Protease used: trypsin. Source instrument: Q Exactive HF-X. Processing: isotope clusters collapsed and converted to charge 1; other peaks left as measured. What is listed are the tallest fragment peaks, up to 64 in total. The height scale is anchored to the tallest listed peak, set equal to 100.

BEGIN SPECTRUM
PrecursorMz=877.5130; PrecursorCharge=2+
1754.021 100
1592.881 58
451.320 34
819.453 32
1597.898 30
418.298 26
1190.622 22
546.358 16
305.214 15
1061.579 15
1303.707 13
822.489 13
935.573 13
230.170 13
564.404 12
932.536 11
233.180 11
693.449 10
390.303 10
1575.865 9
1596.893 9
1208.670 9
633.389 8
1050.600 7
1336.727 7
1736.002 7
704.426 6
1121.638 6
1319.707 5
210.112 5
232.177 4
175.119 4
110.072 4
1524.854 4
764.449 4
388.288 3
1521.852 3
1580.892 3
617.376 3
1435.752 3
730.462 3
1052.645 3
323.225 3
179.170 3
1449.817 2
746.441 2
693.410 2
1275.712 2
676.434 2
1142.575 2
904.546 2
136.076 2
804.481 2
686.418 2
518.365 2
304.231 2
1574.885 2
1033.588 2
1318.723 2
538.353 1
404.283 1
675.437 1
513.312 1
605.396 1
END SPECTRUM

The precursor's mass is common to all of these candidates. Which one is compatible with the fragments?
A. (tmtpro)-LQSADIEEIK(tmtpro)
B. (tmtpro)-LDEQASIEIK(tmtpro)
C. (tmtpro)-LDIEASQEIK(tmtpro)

Option A.

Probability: 0.99
Fragment assignments:
whole tag	305.214
a1	390.303
b1	418.298
y1	451.320
a2	518.365
b2	546.358
y2	564.404
a3	605.396
b3	633.389
y3-H2O	675.437
a4	676.434
b4-H2O	686.418
y3	693.449
b4	704.426
y4-H2O	804.481
b5	819.453
y4	822.489
a6	904.546
b6	932.536
y5	935.573
a7	1033.588
y6	1050.600
b7	1061.579
y7	1121.638
b8	1190.622
y8	1208.670
a9	1275.712
b9	1303.707
y9-H2O	1318.723
y9-NH3	1319.707
y9	1336.727
precursor	1754.021